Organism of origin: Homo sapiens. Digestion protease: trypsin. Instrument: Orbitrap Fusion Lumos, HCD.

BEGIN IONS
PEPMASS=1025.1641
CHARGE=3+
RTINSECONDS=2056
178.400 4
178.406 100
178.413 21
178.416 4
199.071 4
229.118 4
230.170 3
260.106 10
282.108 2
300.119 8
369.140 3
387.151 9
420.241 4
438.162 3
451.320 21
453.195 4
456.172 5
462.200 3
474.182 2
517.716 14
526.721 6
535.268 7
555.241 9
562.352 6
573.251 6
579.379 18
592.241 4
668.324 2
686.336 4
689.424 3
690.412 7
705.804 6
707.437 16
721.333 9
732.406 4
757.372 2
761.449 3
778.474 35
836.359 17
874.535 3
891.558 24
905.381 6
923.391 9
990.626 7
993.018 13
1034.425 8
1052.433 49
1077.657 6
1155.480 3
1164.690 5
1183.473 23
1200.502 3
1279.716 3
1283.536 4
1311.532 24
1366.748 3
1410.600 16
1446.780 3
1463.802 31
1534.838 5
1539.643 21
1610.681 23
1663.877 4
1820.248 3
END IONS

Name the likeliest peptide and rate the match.
(+304.21)-DDGEDSEMQVEAPSDSSVIAQQK(+304.21), near certain, 99%

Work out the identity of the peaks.
internal-VE: 229.118
internal-MQ: 260.106
internal-PSD-H2O: 282.108
internal-PSD: 300.119
internal-PSDS: 387.151
b(1): 420.241
y(1): 451.320
internal-PSDSS: 474.182
b(2): 535.268
y(2)-NH3: 562.352
internal-PSDSSV: 573.251
y(2): 579.379
y(3)-H2O: 689.424
y(3)-NH3: 690.412
y(3): 707.437
b(4): 721.333
y(11) 2+: 732.406
y(4)-NH3: 761.449
y(4): 778.474
b(5): 836.359
y(5)-NH3: 874.535
y(5): 891.558
b(6)-H2O: 905.381
b(6): 923.391
y(6): 990.626
b(7)-H2O: 1034.425
b(7): 1052.433
y(7): 1077.657
a(8): 1155.480
y(8): 1164.690
b(8): 1183.473
y(9): 1279.716
a(9): 1283.536
b(9): 1311.532
y(10): 1366.748
b(10): 1410.600
y(11)-NH3: 1446.780
y(11): 1463.802
y(12): 1534.838
b(11): 1539.643
b(12): 1610.681
y(13): 1663.877